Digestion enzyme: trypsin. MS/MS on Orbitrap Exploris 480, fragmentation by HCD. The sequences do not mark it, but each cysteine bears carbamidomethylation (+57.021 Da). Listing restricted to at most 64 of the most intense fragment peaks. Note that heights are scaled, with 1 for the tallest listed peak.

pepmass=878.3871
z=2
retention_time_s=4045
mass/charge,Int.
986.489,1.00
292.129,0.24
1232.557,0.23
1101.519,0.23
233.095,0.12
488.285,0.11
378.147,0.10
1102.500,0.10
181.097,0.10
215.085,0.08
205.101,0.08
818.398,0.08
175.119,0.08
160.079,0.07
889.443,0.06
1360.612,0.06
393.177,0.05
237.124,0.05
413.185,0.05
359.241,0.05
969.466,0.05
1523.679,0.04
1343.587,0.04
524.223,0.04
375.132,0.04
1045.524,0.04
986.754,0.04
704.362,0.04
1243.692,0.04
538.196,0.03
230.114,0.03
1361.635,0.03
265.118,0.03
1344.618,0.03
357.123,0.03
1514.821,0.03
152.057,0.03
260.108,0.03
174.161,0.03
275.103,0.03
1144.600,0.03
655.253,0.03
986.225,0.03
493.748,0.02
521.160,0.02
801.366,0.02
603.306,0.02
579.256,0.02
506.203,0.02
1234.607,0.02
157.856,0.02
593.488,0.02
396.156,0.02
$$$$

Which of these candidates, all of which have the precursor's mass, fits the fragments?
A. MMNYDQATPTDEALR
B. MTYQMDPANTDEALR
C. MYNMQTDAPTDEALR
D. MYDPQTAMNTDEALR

B, i.e. MTYQMDPANTDEALR. The number of matched b and y ions is 5 for A, 17 for B, 5 for C and 6 for D.

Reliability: very high
Matched peaks: [(175.119, "y1+"), (205.101, "a2+"), (215.085, "b2-H2O+"), (233.095, "b2+"), (237.124, "int(TY-CO)"), (260.108, "int(QM)"), (265.118, "int(TY)"), (292.129, "int(YQ)"), (359.241, "y3+"), (375.132, "int(QMD)"), (378.147, "b3-H2O+"), (393.177, "int(TYQ)"), (396.156, "b3+"), (488.285, "y4+"), (493.748, "y9++"), (506.203, "b4-H2O+"), (524.223, "b4+"), (538.196, "int(YQMD)"), (603.306, "y5+"), (655.253, "b5+"), (704.362, "y6+"), (801.366, "y7-NH3+"), (818.398, "y7+"), (889.443, "y8+"), (969.466, "y9-NH3+"), (986.489, "y9+"), (1101.519, "y10+"), (1232.557, "y11+"), (1343.587, "y12-NH3+"), (1360.612, "y12+"), (1523.679, "y13+")]